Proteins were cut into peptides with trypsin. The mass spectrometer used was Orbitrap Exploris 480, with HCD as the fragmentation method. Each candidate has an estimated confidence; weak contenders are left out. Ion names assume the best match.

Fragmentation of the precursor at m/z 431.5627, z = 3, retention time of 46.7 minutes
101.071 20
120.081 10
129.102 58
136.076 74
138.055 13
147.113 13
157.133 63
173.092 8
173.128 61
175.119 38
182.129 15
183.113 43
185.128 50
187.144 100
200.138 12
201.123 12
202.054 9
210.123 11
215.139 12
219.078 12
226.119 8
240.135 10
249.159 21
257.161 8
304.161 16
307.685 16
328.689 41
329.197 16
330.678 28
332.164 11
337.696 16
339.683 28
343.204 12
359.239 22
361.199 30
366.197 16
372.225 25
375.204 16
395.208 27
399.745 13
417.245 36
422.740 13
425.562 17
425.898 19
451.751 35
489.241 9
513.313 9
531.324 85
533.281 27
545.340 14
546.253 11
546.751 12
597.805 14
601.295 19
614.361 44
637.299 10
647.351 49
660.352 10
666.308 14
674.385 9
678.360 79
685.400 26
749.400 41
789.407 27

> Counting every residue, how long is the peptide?
Length: 10 residues.

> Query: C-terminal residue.
R (arginine).

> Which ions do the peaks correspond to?
175.119,y1 +R
304.161,y2 +E
417.245,y3 +I
545.340,y4 +K
674.385,y5 +E
337.696,y5(2+)
789.407,y6 +D
395.208,y6(2+)
451.751,y7(2+) +L
533.281,y8(2+) +Y
328.689,y5-H2O(2+)
210.123,b2-H2O
601.295,b5-H2O
101.071,a1
200.138,a2
425.562,parent-H2O(3+)
136.076,immonium Y
425.898,parent-H2O(3+) 13C

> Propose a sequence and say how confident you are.
QVYLDEKIER
ID confidence: good